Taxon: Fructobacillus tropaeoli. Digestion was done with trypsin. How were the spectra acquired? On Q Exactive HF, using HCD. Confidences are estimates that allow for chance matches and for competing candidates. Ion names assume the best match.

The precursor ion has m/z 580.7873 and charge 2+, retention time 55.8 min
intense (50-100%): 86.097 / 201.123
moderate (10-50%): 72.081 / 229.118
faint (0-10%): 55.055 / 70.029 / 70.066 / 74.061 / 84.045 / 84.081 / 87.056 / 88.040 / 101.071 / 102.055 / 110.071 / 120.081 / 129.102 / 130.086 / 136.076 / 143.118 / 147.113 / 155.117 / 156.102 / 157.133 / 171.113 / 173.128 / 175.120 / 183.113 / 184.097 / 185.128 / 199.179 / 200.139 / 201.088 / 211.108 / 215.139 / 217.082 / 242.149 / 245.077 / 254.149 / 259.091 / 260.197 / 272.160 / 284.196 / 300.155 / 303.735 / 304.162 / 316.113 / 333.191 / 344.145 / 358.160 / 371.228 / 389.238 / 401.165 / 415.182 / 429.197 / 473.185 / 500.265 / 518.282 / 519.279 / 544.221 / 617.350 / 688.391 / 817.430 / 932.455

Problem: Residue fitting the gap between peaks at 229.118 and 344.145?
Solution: Here the gap is 115.027, a match for aspartate (D) with its residue mass of 115.027.

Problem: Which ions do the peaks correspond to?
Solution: 72.081: Imm-V, 84.045: Imm-E-H2O, 84.081: Imm-K-NH3, 86.097: Imm-L/I, 88.040: a1, 102.055: Imm-E, 129.102: y1-H2O, 130.086: y1-NH3, 143.118: internal AV-CO, 147.113: y1, 171.113: internal AV, 201.088: internal EA, 201.123: a2, 211.108: b2-H2O, 217.082: internal DE-CO, 229.118: b2, 245.077: internal DE, 259.091: internal EE, 260.197: y2, 300.155: internal EAV, 316.113: internal DEA, 344.145: b3, 358.160: internal LDE, 371.228: y3-H2O, 389.238: y3, 415.182: internal DEAV, 429.197: internal LDEA, 473.185: b4, 518.282: y4, 544.221: b5, 617.350: y5, 688.391: y6, 817.430: y7, 932.455: y8

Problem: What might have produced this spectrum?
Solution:
1. N(+0.98)LDEAVEELK [near certain, 99%]